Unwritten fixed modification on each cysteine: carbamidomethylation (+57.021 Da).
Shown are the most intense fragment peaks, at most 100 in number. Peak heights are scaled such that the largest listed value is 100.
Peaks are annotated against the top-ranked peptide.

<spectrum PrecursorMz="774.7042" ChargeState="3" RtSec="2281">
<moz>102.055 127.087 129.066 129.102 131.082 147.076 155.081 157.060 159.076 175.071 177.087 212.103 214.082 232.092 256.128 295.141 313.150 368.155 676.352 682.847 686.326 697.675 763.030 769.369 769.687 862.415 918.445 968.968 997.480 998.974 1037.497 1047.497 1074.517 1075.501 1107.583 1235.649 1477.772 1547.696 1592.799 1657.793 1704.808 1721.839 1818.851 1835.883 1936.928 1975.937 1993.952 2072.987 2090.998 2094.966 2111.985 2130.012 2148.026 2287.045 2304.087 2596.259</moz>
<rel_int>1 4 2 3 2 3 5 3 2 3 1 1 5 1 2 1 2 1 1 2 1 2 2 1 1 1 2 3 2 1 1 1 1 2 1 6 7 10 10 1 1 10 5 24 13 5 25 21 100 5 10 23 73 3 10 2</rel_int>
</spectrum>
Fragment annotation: y2 +AS = 177.087, y10 = 1107.583, y11 +Q = 1235.649, y12++ +E = 682.847, y13 +L = 1477.772, y14 +D = 1592.799, y15 +E = 1721.839, y16 +N = 1835.883, y16++ = 918.445, y17 +T = 1936.928, y17++ = 968.968, y18 +G = 1993.952, y18++ = 997.480, y19 +P = 2090.998, y19+++ = 697.675, y20 +G = 2148.026, y20++ = 1074.517, b2 +SS = 175.071, b3 +G = 232.092, y2-H2O = 159.076, y15-NH3 = 1704.808, y16-NH3 = 1818.851, y18-H2O = 1975.937, y19-H2O = 2072.987, y19-NH3++ = 1037.497, y20-H2O = 2130.012, b2-H2O = 157.060, b3-H2O = 214.082, b5-H2O = 368.155, a2 = 147.076, internal GP-CO = 127.087, internal GP = 155.081, internal GPG = 212.103, internal PGT = 256.128, internal GPGT = 313.150, immonium E = 102.055
Proposed peptide: SSGPGTNEDLEQRQFNKLGSAS (99%)
Modifications: none
Monoisotopic mass: 2321.0884 Da
Bonds covered: 12 of 21
Source protein: Gastrin (Gast, P48757)
Observed mass: 2321.091 Da
Residues whose order the peaks leave open: R13-S20, A21-S22

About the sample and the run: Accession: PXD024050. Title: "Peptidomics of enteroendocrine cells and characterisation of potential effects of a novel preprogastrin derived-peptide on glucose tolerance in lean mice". The sample under study is from Mus musculus. The peptides went into the measurement without being digested by a protease. Acquired on Q Exactive.